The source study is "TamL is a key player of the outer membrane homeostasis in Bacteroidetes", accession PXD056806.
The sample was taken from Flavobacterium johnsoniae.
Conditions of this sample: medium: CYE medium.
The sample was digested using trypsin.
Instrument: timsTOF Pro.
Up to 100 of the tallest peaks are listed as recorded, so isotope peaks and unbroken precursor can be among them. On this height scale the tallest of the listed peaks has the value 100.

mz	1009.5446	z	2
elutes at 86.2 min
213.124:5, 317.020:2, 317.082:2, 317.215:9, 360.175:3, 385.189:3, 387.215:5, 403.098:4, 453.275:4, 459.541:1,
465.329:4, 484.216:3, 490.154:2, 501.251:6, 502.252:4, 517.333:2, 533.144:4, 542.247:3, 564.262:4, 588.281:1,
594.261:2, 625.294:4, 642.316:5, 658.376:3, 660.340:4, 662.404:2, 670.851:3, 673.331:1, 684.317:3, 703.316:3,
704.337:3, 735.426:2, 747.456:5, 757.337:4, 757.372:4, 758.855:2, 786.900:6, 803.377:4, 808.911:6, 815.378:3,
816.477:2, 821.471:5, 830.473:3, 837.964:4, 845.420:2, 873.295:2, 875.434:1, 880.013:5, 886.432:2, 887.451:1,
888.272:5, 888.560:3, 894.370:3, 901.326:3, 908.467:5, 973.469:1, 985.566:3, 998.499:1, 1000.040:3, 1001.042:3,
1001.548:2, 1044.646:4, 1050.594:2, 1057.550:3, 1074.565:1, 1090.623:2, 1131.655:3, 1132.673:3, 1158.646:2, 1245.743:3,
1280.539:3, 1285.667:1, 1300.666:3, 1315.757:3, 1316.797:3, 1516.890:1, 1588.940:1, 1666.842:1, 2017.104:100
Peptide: not identified